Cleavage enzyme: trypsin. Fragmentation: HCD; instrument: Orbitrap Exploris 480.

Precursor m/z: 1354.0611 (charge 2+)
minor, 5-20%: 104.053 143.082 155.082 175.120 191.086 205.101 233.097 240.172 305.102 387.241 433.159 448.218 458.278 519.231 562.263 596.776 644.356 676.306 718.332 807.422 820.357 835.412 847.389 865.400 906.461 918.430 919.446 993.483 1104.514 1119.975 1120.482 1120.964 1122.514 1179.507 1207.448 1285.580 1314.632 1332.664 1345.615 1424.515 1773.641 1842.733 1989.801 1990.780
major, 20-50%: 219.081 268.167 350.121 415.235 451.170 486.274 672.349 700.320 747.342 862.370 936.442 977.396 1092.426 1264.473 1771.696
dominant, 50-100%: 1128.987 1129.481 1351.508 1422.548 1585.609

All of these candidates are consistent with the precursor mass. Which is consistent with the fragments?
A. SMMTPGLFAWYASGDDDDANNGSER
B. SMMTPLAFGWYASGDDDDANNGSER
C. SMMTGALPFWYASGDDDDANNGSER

Candidate A: SMMTPGLFAWYASGDDDDANNGSER.

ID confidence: 0.99
Fragment matches: 104.053 [immonium M] | 155.082 [int(PG)] | 175.120 [y1] | 191.086 [a2] | 205.101 [int(MT-CO)] | 219.081 [b2] | 233.097 [int(MT)] | 268.167 [int(PGL)] | 350.121 [b3] | 415.235 [int(PGLF)] | 433.159 [b4-H2O] | 448.218 [y4] | 451.170 [b4] | 486.274 [int(PGLFA)] | 562.263 [y5] | 676.306 [y6] | 700.320 [b7-H2O] | 718.332 [b7] | 747.342 [y7] | 847.389 [b8-H2O] | 862.370 [y8] | 865.400 [b8] | 918.430 [b9-H2O] | 936.442 [b9] | 977.396 [y9] | 1092.426 [y10] | 1104.514 [b10-H2O] | 1119.975 [y21-H2O++] | 1120.482 [y21-H2O++ iso1] | 1122.514 [b10] | 1128.987 [y21++] | 1129.481 [y21++ iso1] | 1179.507 [y22++] | 1207.448 [y11] | 1264.473 [y12] | 1285.580 [b11] | 1351.508 [y13] | 1422.548 [y14] | 1585.609 [y15] | 1771.696 [y16] | 1842.733 [y17] | 1989.801 [y18]